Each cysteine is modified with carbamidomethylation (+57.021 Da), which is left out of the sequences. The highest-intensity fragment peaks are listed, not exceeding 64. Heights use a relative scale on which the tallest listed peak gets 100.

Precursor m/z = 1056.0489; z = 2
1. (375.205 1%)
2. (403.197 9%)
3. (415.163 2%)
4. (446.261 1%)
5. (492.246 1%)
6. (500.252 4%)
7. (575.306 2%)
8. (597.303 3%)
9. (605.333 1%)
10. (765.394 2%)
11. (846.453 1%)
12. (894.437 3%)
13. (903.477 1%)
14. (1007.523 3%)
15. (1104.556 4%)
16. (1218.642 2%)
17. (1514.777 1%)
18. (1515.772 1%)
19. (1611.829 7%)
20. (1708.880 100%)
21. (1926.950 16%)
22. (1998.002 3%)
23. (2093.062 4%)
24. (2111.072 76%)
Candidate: IAW(diox)PPPAELGGSGSALEEGIK
Match confidence: 90%
Not ruled out: none
Modifications: dioxidation on W3
Monoisotopic mass: 2110.0582 Da
Precursor mass error: +11.8 ppm
Intensity explained: 97%
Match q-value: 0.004
Precursor neutral mass: 2110.083 Da
Ions assigned: [(375.205, "a3"), (403.197, "b3"), (446.261, "y4"), (492.246, "int(PPPAE)"), (500.252, "b4"), (575.306, "y5"), (597.303, "b5"), (605.333, "int(PPPAEL)"), (765.394, "b7"), (846.453, "y8"), (894.437, "b8"), (903.477, "y9"), (1007.523, "b9"), (1104.556, "y12"), (1514.777, "y16"), (1515.772, "y16 13C"), (1611.829, "y17"), (1708.880, "y18"), (1926.950, "y19"), (1998.002, "y20"), (2111.072, "p")]

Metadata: In terms of species, the sample is from Mus musculus. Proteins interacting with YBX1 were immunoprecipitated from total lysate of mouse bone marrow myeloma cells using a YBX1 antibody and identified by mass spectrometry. Sample details: material: bone marrow myeloma cells; treatment: immunoprecipitation with anti-YBX1 antibody; extract: YBX1 immunoprecipitate, in-gel trypsin digest. The digesting enzyme was trypsin. Spectra were acquired by CID fragmentation; the instrument was Q Exactive HF.